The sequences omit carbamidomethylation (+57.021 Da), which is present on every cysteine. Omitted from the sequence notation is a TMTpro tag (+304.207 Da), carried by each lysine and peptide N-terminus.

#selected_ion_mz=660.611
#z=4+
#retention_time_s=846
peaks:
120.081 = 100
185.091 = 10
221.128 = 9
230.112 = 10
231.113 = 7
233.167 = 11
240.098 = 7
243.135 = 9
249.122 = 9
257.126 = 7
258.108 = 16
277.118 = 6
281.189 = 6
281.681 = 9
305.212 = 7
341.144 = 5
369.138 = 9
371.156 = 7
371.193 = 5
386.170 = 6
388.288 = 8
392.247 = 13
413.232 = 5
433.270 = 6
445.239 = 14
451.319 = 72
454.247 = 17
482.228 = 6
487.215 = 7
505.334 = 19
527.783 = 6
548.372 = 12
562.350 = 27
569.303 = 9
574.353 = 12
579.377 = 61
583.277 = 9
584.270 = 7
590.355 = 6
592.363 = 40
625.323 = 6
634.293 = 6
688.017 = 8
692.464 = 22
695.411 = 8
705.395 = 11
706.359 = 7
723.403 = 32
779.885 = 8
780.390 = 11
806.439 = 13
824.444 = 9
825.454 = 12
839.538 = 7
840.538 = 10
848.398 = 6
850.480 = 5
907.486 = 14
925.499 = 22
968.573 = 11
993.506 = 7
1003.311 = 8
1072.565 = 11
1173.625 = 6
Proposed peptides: {"SISMTTFTQQEIEFLQK": 0.99}
Mods: only the fixed ones
Matched intensity: 72%
Bond coverage: 13 of 16
Protein: Arf-GAP domain and FG repeat-containing protein 1 (AGFG1, P52594)
Species: Homo sapiens
Peak assignments: {"120.08": "F immonium", "221.13": "internal TF-CO", "230.11": "internal TQ", "231.11": "internal TF-H2O", "240.10": "internal QE-H2O", "243.14": "internal EI", "249.12": "internal TF", "257.13": "internal QQ", "258.11": "internal QE", "277.12": "internal EF", "281.68": "y2-NH3++", "305.21": "whole tag", "371.19": "internal QEI", "386.17": "internal QQE", "392.25": "b1+", "451.32": "y1+", "487.22": "internal TQQE", "505.33": "b2+", "562.35": "y2-NH3+", "574.35": "b3-H2O+", "579.38": "y2+", "592.36": "b3+", "692.46": "y3+", "695.41": "a4+", "705.40": "b4-H2O+", "723.40": "b4+", "806.44": "b5-H2O+", "824.44": "b5+", "839.54": "y4+", "907.49": "b6-H2O+", "925.50": "b6+", "968.57": "y5+", "1072.57": "b7+", "1173.63": "b8+"}

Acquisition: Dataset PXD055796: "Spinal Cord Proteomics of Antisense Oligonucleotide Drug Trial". This one is from Homo sapiens. Protease for the digest: trypsin. Measured on Orbitrap Astral (HCD).